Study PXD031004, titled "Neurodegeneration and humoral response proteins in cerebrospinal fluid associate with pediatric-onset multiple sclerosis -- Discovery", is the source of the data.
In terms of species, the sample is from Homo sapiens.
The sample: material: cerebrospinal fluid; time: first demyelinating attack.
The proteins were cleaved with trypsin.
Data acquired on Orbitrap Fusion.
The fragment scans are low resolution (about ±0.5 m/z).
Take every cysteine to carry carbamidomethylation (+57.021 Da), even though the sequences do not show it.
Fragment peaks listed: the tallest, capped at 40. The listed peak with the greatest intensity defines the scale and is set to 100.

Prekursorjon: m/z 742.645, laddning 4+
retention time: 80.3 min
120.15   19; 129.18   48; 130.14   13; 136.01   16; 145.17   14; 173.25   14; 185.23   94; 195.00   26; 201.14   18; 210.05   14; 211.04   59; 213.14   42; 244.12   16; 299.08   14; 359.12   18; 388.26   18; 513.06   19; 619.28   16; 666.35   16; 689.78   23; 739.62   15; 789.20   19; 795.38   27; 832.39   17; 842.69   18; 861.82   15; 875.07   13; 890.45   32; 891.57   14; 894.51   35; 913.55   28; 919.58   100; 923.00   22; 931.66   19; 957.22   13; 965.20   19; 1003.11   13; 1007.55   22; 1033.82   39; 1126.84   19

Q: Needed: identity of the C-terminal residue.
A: Arginine (R).

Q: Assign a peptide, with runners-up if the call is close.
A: VLSSSEISVHWEHVLEKIVESYQIR
Assignment confidence: very strong

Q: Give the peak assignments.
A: y5 = 666.35, y6 = 795.38, y7 = 894.51, y8 = 1007.55, y15++ = 965.20, y16++ = 1033.82, y18++ = 1126.84, y19+++ = 789.20, y20+++ = 832.39, y22+++ = 890.45, y23+++ = 919.58, b2 = 213.14, b2-H2O = 195.00, a2 = 185.23, a4 or b7++ = 359.12, y16+++ or y11++ = 689.78, immonium Y = 136.01